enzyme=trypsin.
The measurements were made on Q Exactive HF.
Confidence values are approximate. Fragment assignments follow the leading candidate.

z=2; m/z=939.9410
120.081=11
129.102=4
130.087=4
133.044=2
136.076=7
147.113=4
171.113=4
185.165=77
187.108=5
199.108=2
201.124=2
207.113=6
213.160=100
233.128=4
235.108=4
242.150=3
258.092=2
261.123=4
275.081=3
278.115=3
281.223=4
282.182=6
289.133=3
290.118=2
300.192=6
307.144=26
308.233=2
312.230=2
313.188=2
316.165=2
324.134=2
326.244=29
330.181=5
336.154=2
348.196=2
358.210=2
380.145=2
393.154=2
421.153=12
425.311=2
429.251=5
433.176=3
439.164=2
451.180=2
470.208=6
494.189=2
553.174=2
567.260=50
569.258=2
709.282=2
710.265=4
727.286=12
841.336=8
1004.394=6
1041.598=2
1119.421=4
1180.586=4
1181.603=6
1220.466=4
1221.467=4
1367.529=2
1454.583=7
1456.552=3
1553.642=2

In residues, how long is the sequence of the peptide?
Number of residues: 15.

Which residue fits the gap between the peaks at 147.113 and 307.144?
The two peaks differ by 160.031; this matches cysteine (C) with carbamidomethylation, residue mass 160.031.

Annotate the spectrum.
147.113 (y1 +K); 307.144 (y2 +C(cam)); 470.208 (y3 +Y); 567.260 (y4 +P); 727.286 (y5 +C(cam)); 841.336 (y6 +N); 1004.394 (y7 +Y); 1119.421 (y8 +D); 1220.466 (y9 +T); 1367.529 (y10 +F); 1454.583 (y11 +S); 1553.642 (y12 +V); 213.160 (b2 +LV); 326.244 (b3 +L); 425.311 (b4 +V); 129.102 (y1-H2O); 130.087 (y1-NH3); 289.133 (y2-H2O); 290.118 (y2-NH3); 710.265 (y5-NH3); 494.189 (y7-NH3^2+); 308.233 (b3-H2O); 185.165 (a2); 187.108 (internal VS); 207.113 (internal SF-CO); 233.128 (internal PY-CO); 235.108 (internal SF); 258.092 (internal C(cam)P); 261.123 (internal PY); 275.081 (internal NC(cam)); 278.115 (internal YN); 282.182 (internal LVS-H2O); 300.192 (internal LVS); 312.230 (internal VLV); 336.154 (internal SFT); 380.145 (internal TDY); 421.153 (internal C(cam)PY); 451.180 (internal SFTD); 553.174 (internal DYNC(cam)); 120.081 (immonium F); 133.044 (immonium C(cam)); 136.076 (immonium Y); 1221.467 (y9 isotope)

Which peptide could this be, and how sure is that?
LVLVSFTDYNC(cam)PYC(cam)K
ID confidence: 99%
Another precursor seems to contribute: VAAAQGVELGTGIELINPK (2+), giving 171.113 (b2); 242.150 (b3); 313.188 (b4); 358.210 (y3); 1041.598 (y10)